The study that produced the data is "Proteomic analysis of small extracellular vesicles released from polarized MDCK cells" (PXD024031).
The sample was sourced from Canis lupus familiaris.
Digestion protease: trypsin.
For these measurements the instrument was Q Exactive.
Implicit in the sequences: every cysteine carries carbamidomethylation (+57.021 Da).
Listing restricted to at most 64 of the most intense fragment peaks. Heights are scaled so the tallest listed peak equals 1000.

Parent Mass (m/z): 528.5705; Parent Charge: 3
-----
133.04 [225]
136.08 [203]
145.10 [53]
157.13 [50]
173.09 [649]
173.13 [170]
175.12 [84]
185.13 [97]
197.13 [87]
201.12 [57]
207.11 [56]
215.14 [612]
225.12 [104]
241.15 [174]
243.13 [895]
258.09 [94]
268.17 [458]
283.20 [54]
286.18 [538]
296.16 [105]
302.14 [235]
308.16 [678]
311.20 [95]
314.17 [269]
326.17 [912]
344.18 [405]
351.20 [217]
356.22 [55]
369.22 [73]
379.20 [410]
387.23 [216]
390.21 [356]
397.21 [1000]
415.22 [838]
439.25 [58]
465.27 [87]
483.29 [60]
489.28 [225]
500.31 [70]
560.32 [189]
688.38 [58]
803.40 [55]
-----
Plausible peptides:
#1 SLCPCYDQAVSQR	90%
Formula: C64H102N20O23S2 | Precursor error: +1.8 ppm | Share of listed intensity explained: 14% | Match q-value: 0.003 | Precursor neutral mass: 1582.690 Da | Order taken from the database: S1-L2, C3-Y6, S11-Q12
Interpreted peaks: y1 (175.12), y3 (390.21), y4 (489.28), y5 (560.32), y6 (688.38), y7 (803.40), b2 (201.12), a2 (173.13), imm C(cam) (133.04), imm Y (136.08)